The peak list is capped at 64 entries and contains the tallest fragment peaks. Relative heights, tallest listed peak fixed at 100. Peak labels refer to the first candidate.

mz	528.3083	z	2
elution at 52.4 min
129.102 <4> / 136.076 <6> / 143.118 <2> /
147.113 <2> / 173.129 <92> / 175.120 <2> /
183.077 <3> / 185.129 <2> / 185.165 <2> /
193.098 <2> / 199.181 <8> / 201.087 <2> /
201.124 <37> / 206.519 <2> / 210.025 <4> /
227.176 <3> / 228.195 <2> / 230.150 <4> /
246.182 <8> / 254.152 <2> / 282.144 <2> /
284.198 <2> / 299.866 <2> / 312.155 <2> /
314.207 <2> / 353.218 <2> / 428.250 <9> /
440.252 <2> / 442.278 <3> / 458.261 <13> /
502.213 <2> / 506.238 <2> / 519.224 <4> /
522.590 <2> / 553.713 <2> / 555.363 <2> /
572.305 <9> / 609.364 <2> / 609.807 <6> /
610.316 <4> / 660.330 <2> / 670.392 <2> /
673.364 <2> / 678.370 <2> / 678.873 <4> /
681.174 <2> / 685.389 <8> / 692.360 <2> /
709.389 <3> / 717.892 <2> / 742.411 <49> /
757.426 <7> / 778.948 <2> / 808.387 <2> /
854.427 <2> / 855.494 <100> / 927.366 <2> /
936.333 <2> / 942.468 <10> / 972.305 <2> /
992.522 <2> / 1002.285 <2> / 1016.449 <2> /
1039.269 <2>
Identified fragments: y1 = 147.113; y2 = 246.182; y4 = 458.261; y5 = 572.305; y6 = 685.389; y7 = 742.411; y8 = 855.494; y8^2 = 428.250; b2 = 201.124; b3 = 314.207; y1-18 = 129.102; y4-18 = 440.252; b4-18 = 353.218; a2 = 173.129; LGL internal = 284.198; PDV internal = 312.155
Sequence: TVLGLNPDVK (99%)
Mods: none; Calculated monoisotopic mass: 1054.6023 Da; Precursor mass error: -0.2 ppm; Intensity explained: 72%; Bond coverage: 7 of 9; Taxon: Dehalococcoides mccartyi; Residues whose order the peaks leave open: T1-V2, P7-D8

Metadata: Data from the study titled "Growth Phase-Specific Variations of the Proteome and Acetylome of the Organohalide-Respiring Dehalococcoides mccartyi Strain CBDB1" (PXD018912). The sample under study is from Dehalococcoides mccartyi CBDB1. Experimental condition: strain: CBDB1; material: cells; medium: carbonate-buffered synthetic medium with acetate, hydrogen and 1,2,3-trichlorobenzene. Enzyme: trypsin.